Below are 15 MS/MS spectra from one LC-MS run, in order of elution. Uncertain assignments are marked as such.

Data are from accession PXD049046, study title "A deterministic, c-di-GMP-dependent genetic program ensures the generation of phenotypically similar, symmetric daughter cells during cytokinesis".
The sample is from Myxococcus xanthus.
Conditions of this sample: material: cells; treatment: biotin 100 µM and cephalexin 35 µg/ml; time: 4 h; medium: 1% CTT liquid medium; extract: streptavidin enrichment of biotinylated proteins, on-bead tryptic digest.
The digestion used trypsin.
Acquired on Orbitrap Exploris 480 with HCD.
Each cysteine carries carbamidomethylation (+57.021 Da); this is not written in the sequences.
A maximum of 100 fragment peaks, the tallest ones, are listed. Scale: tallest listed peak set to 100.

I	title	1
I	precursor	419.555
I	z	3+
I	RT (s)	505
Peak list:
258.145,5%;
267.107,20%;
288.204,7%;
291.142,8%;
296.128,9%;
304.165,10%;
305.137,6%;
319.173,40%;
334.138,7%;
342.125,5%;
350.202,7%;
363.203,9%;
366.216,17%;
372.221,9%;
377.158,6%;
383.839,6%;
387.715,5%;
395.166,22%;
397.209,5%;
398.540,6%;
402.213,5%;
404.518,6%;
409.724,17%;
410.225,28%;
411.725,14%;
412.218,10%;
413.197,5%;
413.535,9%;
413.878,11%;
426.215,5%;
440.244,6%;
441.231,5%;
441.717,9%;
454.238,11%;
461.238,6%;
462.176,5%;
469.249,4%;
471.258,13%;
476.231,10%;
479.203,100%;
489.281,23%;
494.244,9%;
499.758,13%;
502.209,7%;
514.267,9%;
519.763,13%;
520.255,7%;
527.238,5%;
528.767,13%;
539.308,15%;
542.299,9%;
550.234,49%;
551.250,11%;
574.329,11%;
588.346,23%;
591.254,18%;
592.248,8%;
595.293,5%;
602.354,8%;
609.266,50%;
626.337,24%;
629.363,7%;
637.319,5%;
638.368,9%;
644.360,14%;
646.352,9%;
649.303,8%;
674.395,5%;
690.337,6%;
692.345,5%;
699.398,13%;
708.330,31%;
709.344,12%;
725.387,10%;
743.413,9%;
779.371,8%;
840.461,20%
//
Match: SLDTPNEKPAGK, 80%
Fragment assignments:
258.145: y3-17
363.203: y7-18^2+
372.221: y4
411.725: y8-18^2+
412.218: y8-17^2+
413.878: parent-17^3+
471.258: y9^2+
519.763: y10-18^2+
520.255: y10-17^2+
528.767: y10^2+
629.363: y6
725.387: y7-18
743.413: y7
840.461: y8
Looks chimeric with: EHQVDVACSGR/3 at m/z 419.86, with b2 267.107, y3 319.173, b3 395.166, y4 479.203, b5 609.266, b6 708.330, b7 779.371

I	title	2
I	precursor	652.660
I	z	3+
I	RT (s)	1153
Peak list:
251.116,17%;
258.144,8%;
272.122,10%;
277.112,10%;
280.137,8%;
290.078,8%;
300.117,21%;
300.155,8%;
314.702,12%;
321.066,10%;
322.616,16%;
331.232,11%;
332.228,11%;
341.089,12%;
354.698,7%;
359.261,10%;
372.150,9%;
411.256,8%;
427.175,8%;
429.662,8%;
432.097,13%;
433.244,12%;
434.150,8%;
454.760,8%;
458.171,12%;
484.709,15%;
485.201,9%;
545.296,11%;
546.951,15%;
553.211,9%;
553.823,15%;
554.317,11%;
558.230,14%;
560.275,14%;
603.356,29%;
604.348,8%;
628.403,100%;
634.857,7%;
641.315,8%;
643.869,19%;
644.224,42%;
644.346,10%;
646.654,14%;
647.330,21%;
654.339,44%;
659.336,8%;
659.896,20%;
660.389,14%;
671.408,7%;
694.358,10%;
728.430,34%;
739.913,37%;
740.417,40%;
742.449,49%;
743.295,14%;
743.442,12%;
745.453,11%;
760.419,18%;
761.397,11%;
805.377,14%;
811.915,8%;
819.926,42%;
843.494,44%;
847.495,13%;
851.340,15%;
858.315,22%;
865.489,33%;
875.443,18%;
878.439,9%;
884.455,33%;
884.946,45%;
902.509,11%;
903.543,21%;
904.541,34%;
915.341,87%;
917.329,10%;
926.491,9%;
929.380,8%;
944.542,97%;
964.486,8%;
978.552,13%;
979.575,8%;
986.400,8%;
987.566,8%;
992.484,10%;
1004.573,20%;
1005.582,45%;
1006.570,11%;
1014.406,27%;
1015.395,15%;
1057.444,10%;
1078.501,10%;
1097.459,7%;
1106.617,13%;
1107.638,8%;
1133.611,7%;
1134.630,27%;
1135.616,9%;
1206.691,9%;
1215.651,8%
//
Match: STECCLVQIHGPELGKK, 99%
Calculated monoisotopic mass: 1954.9605 Da; Explained intensity: 22%; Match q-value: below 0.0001; Stretches of unproven order: S1-T2, Q8-I9, P12-L14, G15-K17
Fragment assignments:
300.117: b3-18
332.228: y3
433.244: y8^2+
545.296: y10-17^2+
546.951: y14^3+
553.823: y10^2+
603.356: y11^2+
646.654: parent-18^3+
659.896: y12^2+
671.408: y6
728.430: y7
739.913: y13^2+
740.417: y13^2+ M+1
819.926: y14^2+
865.489: y8
875.443: y15-18^2+
884.455: y15^2+
1106.617: y10
Looks chimeric with: AHAM[+15.9949]GCVDGVTTNPSLLAK/3 at m/z 653.32, with y3 331.232, b4 427.175, y6 628.403, b6 644.224, y7 742.449, b7 743.295, y8 843.494, b9 915.341, y9 944.542, b10 1014.406, y12 1215.651

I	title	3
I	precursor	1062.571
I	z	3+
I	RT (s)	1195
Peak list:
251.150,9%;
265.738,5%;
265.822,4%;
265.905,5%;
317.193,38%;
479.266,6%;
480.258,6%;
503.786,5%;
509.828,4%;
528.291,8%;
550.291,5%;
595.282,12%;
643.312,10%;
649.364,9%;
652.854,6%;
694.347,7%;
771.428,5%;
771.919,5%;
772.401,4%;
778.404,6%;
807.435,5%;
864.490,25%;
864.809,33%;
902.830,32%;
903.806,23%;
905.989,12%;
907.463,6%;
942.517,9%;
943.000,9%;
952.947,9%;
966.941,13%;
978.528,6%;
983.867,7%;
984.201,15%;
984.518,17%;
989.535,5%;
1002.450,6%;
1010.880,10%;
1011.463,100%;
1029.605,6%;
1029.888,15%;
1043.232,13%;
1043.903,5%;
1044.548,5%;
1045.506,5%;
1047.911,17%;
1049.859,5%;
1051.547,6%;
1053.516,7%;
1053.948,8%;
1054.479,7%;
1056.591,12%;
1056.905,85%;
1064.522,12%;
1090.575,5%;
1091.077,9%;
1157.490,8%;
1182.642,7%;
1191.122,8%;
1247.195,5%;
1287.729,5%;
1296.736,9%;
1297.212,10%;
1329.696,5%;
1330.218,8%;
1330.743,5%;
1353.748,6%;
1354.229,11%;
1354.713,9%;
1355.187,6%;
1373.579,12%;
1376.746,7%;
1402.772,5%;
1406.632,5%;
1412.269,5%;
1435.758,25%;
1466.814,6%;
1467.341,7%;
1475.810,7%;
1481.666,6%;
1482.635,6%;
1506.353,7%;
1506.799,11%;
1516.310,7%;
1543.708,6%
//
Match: VHKDDVLGQLNRPATPAAPAQPAGPRPNAAR, 90%
Calculated monoisotopic mass: 3184.6966 Da; Explained intensity: 26%; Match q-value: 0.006; Stretches of unproven order: V1-H2, K3-D4, G8-R12, P13-T15, P16-A18, P19-Q21, P22-R26, P27-N28, A29-R31
Fragment assignments:
317.193: y3
480.258: b4
503.786: y10^2+
528.291: y5
595.282: b5
694.347: b6
771.428: y16^2+
807.435: b7
905.989: y19^2+
942.517: b18^2+
983.867: y29^3+
984.201: y29^3+ M+1
989.535: y10-17
1056.905: parent-17^3+
1090.575: b21^2+
1091.077: b21^2+ M+1
1287.729: y26-17^2+
1329.696: b26^2+
1353.748: y27^2+

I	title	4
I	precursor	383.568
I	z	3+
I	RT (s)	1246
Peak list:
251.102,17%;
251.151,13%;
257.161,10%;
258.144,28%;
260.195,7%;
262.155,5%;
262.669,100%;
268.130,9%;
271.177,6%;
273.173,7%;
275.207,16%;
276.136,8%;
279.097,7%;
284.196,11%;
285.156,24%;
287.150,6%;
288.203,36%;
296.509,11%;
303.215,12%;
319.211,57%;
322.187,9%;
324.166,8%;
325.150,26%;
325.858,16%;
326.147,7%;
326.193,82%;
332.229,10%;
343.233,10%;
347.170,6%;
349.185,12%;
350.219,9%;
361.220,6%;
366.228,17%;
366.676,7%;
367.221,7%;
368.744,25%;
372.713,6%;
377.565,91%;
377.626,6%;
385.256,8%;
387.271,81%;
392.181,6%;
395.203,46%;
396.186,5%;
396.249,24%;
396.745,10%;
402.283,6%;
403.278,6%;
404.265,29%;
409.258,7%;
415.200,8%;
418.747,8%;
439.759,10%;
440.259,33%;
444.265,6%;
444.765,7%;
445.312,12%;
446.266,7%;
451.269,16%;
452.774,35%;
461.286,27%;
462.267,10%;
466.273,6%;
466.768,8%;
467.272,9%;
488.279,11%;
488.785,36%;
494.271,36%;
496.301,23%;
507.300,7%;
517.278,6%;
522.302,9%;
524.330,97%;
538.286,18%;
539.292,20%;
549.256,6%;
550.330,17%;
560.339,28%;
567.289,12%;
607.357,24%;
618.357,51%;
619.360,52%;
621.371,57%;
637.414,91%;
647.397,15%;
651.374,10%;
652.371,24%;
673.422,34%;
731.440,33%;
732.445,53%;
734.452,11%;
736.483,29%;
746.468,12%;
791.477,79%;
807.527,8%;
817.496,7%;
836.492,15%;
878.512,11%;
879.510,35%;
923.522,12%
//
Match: QVNAVLHVLR, 99%
Calculated monoisotopic mass: 1147.6826 Da; Explained intensity: 43%; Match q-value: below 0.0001; Stretches of unproven order: Q1-V2, L9-R10
Fragment assignments:
251.151: internal LH
262.669: y4^2+
271.177: y2-17
284.196: internal AVL
285.156: internal VNA
288.203: y2
319.211: y5^2+
324.166: b3-18
325.150: b3-17
350.219: internal VLH
368.744: y6^2+
372.713: b7-18^2+
377.565: parent-18^3+
387.271: y3
395.203: b4-18
396.186: b4-17
404.265: y7^2+
452.774: y8-17^2+
461.286: y8^2+
494.271: b5-18
507.300: y4-17
524.330: y4
607.357: b6-18
637.414: y5
736.483: y6
807.527: y7
Looks chimeric with: ILSYIDIGKK/3 at m/z 383.90, with y2 275.207, y3 332.229, y4 445.312, y5 560.339, y6 673.422, y7 836.492, y8 923.522

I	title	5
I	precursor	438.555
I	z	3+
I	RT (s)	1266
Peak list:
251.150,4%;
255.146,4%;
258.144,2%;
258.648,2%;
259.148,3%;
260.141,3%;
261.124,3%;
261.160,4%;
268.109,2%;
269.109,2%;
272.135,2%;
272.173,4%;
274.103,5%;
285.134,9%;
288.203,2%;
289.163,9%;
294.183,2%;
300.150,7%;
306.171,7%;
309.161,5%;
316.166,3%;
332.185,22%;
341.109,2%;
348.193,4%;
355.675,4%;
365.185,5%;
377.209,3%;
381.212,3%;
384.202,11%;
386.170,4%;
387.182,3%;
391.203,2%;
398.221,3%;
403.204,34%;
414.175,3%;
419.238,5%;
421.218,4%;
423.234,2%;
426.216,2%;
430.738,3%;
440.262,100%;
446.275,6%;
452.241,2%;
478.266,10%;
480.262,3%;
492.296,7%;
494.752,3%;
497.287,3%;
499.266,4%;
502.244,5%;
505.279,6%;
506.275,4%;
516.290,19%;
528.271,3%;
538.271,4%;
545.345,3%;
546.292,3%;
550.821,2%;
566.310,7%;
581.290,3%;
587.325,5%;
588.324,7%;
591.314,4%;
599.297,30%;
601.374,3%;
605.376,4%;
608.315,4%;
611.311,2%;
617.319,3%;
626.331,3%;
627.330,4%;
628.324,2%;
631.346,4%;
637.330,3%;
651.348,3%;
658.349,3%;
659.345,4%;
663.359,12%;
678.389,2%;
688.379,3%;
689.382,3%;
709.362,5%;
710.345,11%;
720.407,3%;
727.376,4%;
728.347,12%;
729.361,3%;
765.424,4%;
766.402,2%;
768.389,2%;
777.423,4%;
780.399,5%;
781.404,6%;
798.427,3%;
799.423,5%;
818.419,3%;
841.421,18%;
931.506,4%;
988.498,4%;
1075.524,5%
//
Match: unassigned
A peptide near this m/z would explain some peaks: VFHIETALNNR/3 at m/z 438.57, with y2 289.163, b3 384.202, y3 403.204, b4 497.287, y4 516.290, y5 587.325, b5 626.331, b6 727.376

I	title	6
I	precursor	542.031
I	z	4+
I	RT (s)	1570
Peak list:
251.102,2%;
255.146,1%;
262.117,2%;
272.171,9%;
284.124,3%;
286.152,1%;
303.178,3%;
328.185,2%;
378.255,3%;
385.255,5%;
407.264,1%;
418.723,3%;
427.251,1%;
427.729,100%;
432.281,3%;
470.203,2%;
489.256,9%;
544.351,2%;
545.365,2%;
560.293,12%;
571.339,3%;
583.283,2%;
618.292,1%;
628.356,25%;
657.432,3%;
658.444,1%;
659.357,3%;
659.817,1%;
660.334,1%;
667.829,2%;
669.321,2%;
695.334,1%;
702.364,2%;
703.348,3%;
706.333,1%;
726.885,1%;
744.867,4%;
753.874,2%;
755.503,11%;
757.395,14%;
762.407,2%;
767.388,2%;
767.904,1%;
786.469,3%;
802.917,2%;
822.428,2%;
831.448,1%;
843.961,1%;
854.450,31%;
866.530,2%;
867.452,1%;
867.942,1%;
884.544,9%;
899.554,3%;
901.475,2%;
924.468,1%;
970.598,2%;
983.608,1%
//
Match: VAFNEASLHHLDATVAWQR, 90%
Calculated monoisotopic mass: 2164.0814 Da; Explained intensity: 15%; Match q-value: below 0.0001; Stretches of unproven order: V1-F3, S7-D12, Q18-R19
Fragment assignments:
286.152: y2-17
303.178: y2
489.256: y3
560.293: y4
659.357: y5
667.829: b12^2+
703.348: b13^2+
744.867: b14-18^2+
753.874: b14^2+
767.388: y13^2+
802.917: y14^2+
831.448: y7
867.452: y15^2+
924.468: y16^2+
Looks chimeric with: DLPEGWIPR/2 at m/z 541.78, with y2 272.171, y3 385.255, y4 571.339, y5 628.356, y6 757.395, y7 854.450

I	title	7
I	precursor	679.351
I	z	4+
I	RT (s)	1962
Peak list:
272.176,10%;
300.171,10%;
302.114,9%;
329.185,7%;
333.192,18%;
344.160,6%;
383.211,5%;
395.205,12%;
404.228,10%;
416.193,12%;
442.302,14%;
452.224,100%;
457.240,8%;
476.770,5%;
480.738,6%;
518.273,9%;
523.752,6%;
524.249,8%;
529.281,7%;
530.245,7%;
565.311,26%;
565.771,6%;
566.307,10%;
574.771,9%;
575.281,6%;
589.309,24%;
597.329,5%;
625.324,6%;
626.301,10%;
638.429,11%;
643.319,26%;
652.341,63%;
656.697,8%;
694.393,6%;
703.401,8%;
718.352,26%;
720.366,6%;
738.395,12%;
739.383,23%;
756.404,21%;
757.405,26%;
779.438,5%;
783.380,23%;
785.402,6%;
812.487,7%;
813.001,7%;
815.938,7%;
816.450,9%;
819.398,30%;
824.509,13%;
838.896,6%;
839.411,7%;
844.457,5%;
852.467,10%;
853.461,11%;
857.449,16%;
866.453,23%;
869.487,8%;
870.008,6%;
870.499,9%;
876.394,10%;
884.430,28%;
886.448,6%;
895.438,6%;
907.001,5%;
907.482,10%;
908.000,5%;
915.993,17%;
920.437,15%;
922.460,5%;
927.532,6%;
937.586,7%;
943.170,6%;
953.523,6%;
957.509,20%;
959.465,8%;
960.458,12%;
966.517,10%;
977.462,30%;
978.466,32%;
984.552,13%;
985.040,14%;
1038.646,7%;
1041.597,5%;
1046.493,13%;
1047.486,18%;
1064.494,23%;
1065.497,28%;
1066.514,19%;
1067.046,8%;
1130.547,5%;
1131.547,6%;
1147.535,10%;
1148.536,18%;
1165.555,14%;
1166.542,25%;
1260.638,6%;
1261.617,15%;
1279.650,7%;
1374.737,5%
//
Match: KLTVPVWITPGHADDTVTMSLGYGR, 99%
Calculated monoisotopic mass: 2713.3898 Da; Explained intensity: 36%; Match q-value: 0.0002; Stretches of unproven order: K1-V4, P5-V6, P10-D15, Y23-R25
Fragment assignments:
383.211: internal PVW
395.205: y3
442.302: b4
452.224: y4
565.311: y5
638.429: b6
652.341: y6
694.393: internal PVWITP
783.380: y7
815.938: b15^2+
824.509: b7
838.896: y16^2+
857.449: b16-18^2+
866.453: b16^2+
884.430: y8
907.001: b17-18^2+
907.482: b17-17^2+
915.993: b17^2+
937.586: b8
957.509: b18-18^2+
966.517: b18^2+
1038.646: b9
1066.514: y10-18
1067.046: b20-17^2+
1261.617: b24-18^2+
Looks chimeric with: INTQWLLTSGTTEANAWK/3 at m/z 678.68, with b3 329.185, y2 333.192, y3 404.228, b4 457.240, y4 518.273, y5 589.309, b5 643.319, y6 718.352, b6 756.404, y7 819.398, b7 869.487, y11 1165.555

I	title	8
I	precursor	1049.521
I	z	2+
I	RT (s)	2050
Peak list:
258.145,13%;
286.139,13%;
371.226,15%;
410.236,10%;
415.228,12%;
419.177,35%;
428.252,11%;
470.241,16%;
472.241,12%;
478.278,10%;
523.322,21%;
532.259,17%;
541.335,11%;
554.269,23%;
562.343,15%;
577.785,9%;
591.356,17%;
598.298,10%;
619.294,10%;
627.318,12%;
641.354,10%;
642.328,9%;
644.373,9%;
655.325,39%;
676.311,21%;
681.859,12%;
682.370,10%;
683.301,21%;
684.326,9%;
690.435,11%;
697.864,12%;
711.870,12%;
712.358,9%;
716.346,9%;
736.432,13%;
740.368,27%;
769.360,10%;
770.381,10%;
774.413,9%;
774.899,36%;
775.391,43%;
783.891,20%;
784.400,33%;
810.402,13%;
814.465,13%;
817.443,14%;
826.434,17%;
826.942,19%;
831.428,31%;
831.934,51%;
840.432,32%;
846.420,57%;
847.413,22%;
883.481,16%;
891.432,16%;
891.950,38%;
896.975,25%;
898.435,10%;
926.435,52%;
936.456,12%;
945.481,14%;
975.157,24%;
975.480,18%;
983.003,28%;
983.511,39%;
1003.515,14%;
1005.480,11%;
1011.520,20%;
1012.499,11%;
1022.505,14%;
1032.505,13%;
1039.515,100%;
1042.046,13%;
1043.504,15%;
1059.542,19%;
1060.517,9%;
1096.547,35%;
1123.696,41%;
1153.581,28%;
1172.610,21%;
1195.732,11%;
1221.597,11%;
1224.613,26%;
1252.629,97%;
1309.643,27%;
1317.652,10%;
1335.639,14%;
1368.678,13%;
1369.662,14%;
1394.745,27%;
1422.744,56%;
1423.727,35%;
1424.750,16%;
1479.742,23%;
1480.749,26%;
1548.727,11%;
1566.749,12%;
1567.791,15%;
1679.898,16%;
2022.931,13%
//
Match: no reliable match

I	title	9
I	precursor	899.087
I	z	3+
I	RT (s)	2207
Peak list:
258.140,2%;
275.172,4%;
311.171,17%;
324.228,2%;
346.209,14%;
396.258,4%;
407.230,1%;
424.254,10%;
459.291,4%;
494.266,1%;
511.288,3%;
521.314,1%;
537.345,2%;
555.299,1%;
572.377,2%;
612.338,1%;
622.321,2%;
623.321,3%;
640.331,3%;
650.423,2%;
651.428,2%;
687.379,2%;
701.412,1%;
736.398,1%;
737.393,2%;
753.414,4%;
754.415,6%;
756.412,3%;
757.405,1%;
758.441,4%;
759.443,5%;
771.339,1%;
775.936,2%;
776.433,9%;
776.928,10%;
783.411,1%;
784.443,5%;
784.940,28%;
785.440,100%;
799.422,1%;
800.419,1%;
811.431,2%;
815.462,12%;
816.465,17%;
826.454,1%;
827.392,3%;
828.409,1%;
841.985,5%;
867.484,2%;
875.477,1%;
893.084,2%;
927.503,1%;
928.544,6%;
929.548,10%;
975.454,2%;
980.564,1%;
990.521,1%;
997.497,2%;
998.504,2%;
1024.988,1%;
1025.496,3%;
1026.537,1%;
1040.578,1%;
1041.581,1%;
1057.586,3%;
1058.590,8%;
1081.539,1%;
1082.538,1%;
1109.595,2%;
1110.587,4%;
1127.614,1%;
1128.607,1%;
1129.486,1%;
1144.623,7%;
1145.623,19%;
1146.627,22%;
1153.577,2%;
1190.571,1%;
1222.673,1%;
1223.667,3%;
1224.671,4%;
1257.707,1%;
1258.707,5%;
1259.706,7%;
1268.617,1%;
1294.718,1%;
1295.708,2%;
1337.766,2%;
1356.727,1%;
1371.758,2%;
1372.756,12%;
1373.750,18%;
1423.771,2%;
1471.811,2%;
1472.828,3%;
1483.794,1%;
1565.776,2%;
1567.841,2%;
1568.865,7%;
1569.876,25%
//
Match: not identified
A peptide near this m/z would explain some peaks: IIPVNLSELGGELIAQK/2 at m/z 897.52, with y2 275.172, b3 324.228, y3 346.209, y4 459.291, y5 572.377, b6 650.423, y7 758.441, y8 815.462, y9 928.544, y10 1057.586, y11 1144.623, b12 1222.673, y12 1257.707

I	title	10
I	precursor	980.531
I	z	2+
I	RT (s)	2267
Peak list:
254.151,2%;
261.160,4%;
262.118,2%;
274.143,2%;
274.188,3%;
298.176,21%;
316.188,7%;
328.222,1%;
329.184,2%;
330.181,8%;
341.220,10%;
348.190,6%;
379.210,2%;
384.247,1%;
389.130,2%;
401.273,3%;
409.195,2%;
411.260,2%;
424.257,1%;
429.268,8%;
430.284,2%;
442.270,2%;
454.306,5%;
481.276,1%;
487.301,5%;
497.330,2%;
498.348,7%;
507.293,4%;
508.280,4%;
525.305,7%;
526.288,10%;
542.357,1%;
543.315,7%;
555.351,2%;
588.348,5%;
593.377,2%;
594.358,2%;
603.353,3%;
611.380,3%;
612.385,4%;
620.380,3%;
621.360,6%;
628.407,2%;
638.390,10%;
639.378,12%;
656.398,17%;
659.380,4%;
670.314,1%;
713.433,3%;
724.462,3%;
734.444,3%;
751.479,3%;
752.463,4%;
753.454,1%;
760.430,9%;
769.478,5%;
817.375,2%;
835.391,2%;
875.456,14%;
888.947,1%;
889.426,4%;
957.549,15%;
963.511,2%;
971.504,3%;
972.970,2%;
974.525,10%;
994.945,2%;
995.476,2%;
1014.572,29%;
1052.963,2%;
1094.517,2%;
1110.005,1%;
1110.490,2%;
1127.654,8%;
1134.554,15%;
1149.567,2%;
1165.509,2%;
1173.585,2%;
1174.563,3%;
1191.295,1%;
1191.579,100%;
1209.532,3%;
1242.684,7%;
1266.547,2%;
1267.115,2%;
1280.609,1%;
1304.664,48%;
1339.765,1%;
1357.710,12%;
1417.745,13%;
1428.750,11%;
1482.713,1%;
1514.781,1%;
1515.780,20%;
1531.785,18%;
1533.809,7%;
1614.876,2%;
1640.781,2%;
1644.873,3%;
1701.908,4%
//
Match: TTLLNLIGCVDTATGGVVR, 99%
Calculated monoisotopic mass: 1959.0459 Da; Explained intensity: 61%; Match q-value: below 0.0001; Stretches of unproven order: T1-L3, G15-V17, V18-R19
Fragment assignments:
274.188: y2
298.176: b3-18
316.188: b3
328.222: internal TLL
341.220: internal LLN
401.273: a4
411.260: b4-18
429.268: b4
454.306: internal LLNL
487.301: y5
525.305: b5-18
526.288: b5-17
543.315: b5
588.348: y6
628.407: a6
638.390: b6-18
639.378: b6-17
656.398: b6
659.380: y7
751.479: b7-18
752.463: b7-17
760.430: y8
769.478: b7
875.456: y9
974.525: y10
1134.554: y11
1174.563: y12-17
1191.579: y12
1304.664: y13
1417.745: y14
1514.781: y15-17
1531.785: y15
1644.873: y16
Looks chimeric with: LFSVSADDLGPFTNPLLR/2 at m/z 981.52, with b2 261.160, b3 348.190, y5 612.385, y6 713.433, y8 957.549, y9 1014.572, y10 1127.654, y11 1242.684, y12 1357.710, y13 1428.750, y14 1515.780

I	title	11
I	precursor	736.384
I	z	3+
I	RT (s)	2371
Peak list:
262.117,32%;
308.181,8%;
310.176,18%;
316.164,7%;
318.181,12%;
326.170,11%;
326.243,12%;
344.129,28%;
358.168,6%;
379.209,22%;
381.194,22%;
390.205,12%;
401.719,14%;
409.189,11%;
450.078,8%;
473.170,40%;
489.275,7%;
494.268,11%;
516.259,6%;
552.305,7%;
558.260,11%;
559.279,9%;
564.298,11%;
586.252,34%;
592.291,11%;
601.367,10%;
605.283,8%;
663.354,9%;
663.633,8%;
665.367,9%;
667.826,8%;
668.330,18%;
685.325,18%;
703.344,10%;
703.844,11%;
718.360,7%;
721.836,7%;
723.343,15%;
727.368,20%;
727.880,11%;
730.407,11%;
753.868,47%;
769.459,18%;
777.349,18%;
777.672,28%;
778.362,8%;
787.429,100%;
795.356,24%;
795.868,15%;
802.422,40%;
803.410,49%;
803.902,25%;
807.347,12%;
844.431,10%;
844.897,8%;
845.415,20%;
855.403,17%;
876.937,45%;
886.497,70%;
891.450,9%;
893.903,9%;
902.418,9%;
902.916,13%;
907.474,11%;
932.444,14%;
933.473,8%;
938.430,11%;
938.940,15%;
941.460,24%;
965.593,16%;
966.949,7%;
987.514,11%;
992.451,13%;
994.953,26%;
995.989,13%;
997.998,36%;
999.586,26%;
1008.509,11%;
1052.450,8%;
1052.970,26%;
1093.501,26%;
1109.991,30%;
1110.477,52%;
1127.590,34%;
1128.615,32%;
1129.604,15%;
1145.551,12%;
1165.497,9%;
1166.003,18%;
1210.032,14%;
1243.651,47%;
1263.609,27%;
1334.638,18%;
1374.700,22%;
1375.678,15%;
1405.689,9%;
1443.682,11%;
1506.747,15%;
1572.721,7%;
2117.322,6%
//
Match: unknown
A peptide near this m/z would explain some peaks: GFGFIAQDDGGADVFCHHTAIQTDGFR/4 at m/z 735.58, with b3 262.117, y3 379.209, b4 409.189, y6 723.343, y9 1008.509

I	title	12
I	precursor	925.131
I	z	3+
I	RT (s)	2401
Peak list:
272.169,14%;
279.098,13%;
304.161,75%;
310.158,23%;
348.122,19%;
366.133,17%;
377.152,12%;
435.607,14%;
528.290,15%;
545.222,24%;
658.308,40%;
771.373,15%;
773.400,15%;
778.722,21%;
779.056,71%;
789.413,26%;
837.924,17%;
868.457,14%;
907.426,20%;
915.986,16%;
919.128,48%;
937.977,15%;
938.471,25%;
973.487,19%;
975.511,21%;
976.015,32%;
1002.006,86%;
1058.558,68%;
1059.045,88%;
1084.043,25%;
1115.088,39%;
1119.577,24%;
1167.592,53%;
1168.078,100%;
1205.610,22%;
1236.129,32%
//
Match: EFMHLLGASLALAGATACSTRPVDER, 90%
Calculated monoisotopic mass: 2772.3687 Da; Explained intensity: 44%; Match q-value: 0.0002; Stretches of unproven order: E1-M3, S9-L10, A11-T20, R21-D24, E25-R26
Fragment assignments:
304.161: y2
545.222: b4
658.308: b5
771.373: b6
789.413: y23^3+
837.924: y16^2+
919.128: parent-18^3+
937.977: y18^2+
938.471: y18^2+ M+1
973.487: y19^2+
1002.006: b20^2+
1058.558: y21^2+
1115.088: y22^2+
1119.577: b22-18^2+

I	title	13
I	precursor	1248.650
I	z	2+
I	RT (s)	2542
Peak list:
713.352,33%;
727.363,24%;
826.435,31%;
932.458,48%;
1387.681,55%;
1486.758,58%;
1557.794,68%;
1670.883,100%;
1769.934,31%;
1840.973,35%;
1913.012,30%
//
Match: LLDDGAAAVIAVDNLITGNEENLR, 90%
Calculated monoisotopic mass: 2495.2867 Da; Explained intensity: 88%; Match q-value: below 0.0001; Stretches of unproven order: L1-A7, D13-I16, T17-R24
Fragment assignments:
727.363: b8
826.435: b9
932.458: y8
1387.681: y12
1486.758: y13
1557.794: y14
1670.883: y15
1769.934: y16
1840.973: y17

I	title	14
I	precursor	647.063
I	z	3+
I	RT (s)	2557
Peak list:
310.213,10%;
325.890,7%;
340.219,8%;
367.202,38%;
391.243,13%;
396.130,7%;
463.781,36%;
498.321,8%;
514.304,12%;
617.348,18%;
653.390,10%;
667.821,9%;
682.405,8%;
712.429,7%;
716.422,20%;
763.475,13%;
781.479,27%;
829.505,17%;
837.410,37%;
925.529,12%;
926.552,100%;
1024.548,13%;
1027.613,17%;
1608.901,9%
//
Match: IATLVSLTLTPLVIEEVK, 90%
Calculated monoisotopic mass: 1938.1653 Da; Explained intensity: 60%; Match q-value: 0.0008; Stretches of unproven order: I1-V5, S6-L9, I14-K18
Fragment assignments:
310.213: internal PLV
463.781: y8^2+
498.321: b5
514.304: y9^2+
617.348: y5
712.429: y13-18^2+
716.422: y6
781.479: b8-18
829.505: y7
926.552: y8
1027.613: y9

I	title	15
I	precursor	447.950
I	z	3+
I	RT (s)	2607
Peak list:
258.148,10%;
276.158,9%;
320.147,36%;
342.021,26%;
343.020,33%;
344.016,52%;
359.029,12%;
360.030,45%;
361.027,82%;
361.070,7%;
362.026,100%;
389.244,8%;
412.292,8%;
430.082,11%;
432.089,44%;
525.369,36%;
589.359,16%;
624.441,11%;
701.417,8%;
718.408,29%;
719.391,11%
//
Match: KILGLVESLLEK, 99%
Calculated monoisotopic mass: 1340.8279 Da; Explained intensity: 21%; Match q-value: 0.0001; Stretches of unproven order: K1-G4, S8-L9, E11-K12
Fragment assignments:
258.148: y2-18
276.158: y2
389.244: y3
412.292: b4
525.369: b5
589.359: y5
624.441: b6
718.408: y6